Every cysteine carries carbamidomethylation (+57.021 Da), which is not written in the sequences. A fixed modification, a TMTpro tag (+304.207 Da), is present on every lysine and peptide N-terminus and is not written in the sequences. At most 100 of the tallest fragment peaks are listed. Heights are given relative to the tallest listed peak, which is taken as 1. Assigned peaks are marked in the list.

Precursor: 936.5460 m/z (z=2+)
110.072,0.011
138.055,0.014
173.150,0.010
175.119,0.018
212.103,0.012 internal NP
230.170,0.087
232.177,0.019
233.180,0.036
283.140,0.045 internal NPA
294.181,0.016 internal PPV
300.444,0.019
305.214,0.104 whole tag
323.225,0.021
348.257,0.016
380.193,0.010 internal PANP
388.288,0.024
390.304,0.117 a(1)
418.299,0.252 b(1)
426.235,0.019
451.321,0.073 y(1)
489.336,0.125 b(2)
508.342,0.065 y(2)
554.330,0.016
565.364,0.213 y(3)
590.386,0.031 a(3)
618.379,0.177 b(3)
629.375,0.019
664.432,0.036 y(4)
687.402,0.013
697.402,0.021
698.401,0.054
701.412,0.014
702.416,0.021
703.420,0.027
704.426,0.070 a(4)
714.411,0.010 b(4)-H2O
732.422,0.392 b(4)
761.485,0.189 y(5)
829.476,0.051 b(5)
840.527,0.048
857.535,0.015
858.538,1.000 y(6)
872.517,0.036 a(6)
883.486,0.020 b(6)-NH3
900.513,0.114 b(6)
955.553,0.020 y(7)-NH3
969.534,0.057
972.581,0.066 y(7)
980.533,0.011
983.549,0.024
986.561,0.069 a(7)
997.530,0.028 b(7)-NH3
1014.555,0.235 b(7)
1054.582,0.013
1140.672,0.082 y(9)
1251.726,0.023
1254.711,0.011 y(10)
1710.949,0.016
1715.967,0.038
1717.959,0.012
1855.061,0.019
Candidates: {"IAENPANPPVGGK": "very strong, 99%"}
Modifications: only the fixed ones; Monoisotopic mass: 1871.0762 Da; Bond coverage: 12 of 12

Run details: Sampled organism(s): Homo sapiens. For digestion, trypsin was used. Mass spectrometer: Q Exactive HF-X. Fragment peaks have been charge-reduced to 1+ wherever their charge could be determined.